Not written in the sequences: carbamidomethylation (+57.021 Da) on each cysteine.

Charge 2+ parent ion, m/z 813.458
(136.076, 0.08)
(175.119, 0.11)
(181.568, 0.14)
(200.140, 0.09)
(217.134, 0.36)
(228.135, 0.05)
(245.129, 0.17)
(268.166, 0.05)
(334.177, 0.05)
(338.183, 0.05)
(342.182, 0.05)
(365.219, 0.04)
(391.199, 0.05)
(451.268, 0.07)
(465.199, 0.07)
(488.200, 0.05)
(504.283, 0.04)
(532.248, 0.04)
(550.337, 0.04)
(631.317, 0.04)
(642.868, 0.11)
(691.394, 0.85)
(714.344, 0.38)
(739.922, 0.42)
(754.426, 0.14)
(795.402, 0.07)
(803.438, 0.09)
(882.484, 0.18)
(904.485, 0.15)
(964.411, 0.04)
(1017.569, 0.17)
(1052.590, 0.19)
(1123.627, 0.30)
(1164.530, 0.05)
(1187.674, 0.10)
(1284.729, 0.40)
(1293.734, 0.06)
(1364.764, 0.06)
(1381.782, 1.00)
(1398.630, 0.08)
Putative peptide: FPPPGILTGVK[+42.0106]SNTR 99%
Modifications: acetylation on K11
Elemental formula: C74H120N20O21
Calculated mass: 1624.8937 Da
Backbone bonds with an ion: 8 of 14
Protein: [NU+] prion formation protein 1 (NEW1, Q08972)
Location: 795-809
Taxon: Saccharomyces cerevisiae
Precursor neutral mass: 1624.901 Da
Order not shown by the fragments: G5-I6, G9-T14
Peak assignments:
(136.076, 0.08) (n/a)
(175.119, 0.11) (y1)
(181.568, 0.14) (n/a)
(200.140, 0.09) (n/a)
(217.134, 0.36) (a2)
(228.135, 0.05) (n/a)
(245.129, 0.17) (b2)
(268.166, 0.05) (internal PGI)
(334.177, 0.05) (n/a)
(338.183, 0.05) (n/a)
(342.182, 0.05) (b3)
(365.219, 0.04) (internal PPGI)
(391.199, 0.05) (n/a)
(451.268, 0.07) (n/a)
(465.199, 0.07) (n/a)
(488.200, 0.05) (n/a)
(504.283, 0.04) (n/a)
(532.248, 0.04) (n/a)
(550.337, 0.04) (n/a)
(631.317, 0.04) (n/a)
(642.868, 0.11) (y12++)
(691.394, 0.85) (y13++)
(714.344, 0.38) (n/a)
(739.922, 0.42) (y14++)
(754.426, 0.14) (n/a)
(795.402, 0.07) (n/a)
(803.438, 0.09) (y7)
(882.484, 0.18) (n/a)
(904.485, 0.15) (y8)
(964.411, 0.04) (n/a)
(1017.569, 0.17) (y9)
(1052.590, 0.19) (n/a)
(1123.627, 0.30) (n/a)
(1164.530, 0.05) (n/a)
(1187.674, 0.10) (y11)
(1284.729, 0.40) (y12)
(1293.734, 0.06) (n/a)
(1364.764, 0.06) (y13-NH3)
(1381.782, 1.00) (y13)
(1398.630, 0.08) (n/a)

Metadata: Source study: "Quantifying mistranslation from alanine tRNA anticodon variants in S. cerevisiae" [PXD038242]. The origin of the sample is Saccharomyces cerevisiae. Sample details: material: cells; medium: medium lacking leucine and uracil. Protease: trypsin. Spectra from Orbitrap Eclipse, fragmentation method HCD.